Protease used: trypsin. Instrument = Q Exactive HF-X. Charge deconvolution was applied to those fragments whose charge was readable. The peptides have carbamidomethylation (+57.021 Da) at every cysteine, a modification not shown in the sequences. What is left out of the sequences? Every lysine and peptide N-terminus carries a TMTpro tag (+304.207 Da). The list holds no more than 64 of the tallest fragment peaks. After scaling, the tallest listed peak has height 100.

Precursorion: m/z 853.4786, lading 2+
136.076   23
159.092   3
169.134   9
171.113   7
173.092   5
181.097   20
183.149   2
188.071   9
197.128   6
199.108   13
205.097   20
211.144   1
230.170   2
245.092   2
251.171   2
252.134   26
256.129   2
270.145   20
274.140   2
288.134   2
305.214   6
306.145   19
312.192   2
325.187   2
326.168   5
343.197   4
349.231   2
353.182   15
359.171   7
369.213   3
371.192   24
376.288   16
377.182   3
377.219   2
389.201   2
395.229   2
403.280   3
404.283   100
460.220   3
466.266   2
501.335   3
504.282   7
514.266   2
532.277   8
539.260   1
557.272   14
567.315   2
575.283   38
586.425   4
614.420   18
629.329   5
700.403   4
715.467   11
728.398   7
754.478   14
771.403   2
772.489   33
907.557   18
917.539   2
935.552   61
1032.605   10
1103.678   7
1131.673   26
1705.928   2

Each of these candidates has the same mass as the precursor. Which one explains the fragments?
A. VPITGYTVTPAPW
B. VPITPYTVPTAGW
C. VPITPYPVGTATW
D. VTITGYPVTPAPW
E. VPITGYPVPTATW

The answer is VPITGYPVPTATW, option E. The matched b and y ions number 8 for A, 5 for B, 7 for C, 2 for D and 13 for E.

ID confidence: secure, 99%
Identified fragments:
* 404.283 = b1
* 935.552 = b6
* 575.283 = y5
* 772.489 = b5
* 1131.673 = b8
* 252.134 = internal-PTA-H2O
* 371.192 = internal-PTAT
* 136.076 = imm(Y)
* 270.145 = internal-PTA
* 181.097 = internal-PT-H2O
* 205.097 = y1
* 306.145 = y2
* 614.420 = b3
* 907.557 = a6
* 376.288 = a1
* 557.272 = y5-H2O
* 754.478 = b5-H2O
* 199.108 = internal-PT
* 715.467 = b4
* 1032.605 = b7
* 169.134 = internal-PV-CO
* 532.277 = internal-PITGY
* 1103.678 = a8
* 171.113 = internal-PT-CO
* 359.171 = y3-H2O
* 305.214 = whole tag
* 197.128 = internal-PV
* 173.092 = internal-TA
* 629.329 = internal-PITGYP
* 586.425 = a3
* 369.213 = internal-PITG
* 377.182 = y3
* 501.335 = b2
* 460.220 = y4-H2O
* 159.092 = imm(W)
* 771.403 = y7
* 256.129 = internal-TAT-H2O
* 312.192 = internal-PIT
* 274.140 = internal-TAT
* 288.134 = y2-H2O
* 567.315 = internal-PVPTAT
* 395.229 = internal-PVPT
* 183.149 = internal-PI-CO
* 466.266 = internal-PVPTA
* 917.539 = b6-H2O
* 211.144 = internal-PI